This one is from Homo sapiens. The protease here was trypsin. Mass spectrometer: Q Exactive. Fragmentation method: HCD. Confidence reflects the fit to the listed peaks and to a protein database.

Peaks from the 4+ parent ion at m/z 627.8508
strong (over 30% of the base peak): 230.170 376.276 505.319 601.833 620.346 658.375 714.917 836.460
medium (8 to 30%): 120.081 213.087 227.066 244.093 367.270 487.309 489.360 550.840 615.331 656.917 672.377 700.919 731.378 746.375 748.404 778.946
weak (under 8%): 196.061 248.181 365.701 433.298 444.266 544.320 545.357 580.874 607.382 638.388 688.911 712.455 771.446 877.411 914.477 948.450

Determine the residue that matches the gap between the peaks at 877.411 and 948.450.
The observed gap, 71.039, agrees with the residue mass of alanine (A), 71.037.

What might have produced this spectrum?
(tmt)-QQEMMAALTDAIQDK(tmt)K(tmt)
Estimated confidence: very strong, 99%

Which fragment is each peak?
230.170 cleaved tag, 367.270 y2++, 376.276 y1+, 545.357 y5++, 580.874 y6++, 615.331 b3+, 638.388 y7++, 688.911 y8++, 746.375 b4+, 877.411 b5+, 948.450 b6+